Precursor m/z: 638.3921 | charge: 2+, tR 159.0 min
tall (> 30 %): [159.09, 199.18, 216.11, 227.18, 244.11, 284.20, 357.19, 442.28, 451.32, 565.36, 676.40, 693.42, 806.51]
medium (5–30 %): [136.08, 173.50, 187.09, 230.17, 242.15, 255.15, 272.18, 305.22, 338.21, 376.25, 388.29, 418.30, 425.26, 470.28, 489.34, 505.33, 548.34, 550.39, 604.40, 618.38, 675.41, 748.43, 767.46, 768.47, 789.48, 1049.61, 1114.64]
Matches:
  LLGWIQNK[TMTpro] | confident
Modified residues: a TMTpro tag on K8 | Error: +2.0 ppm | Explained intensity: 79% | Bonds covered: 6 of 7 | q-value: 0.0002 | Precursor neutral mass: 1274.770 Da
Labelled peaks: y2 = 565.36, y3 = 693.42, y1 = 451.32, imm. W = 159.09, int. GW = 244.11, y4 = 806.51, y3-NH3 = 676.40, a2 = 199.18, int. LGW = 357.19, a4 = 442.28, int. GW-CO = 216.11, b3 = 284.20, b2 = 227.18, b4 = 470.28, tag ion = 305.22, y3-H2O = 675.41, y6 = 1049.61, y2-NH3 = 548.34, int. IQ = 242.15, y4-NH3 = 789.48

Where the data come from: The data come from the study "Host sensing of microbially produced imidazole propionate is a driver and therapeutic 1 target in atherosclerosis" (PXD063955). Organism: Mus musculus. Protein digestion was performed with trypsin. Run on Orbitrap Fusion, fragmented with HCD.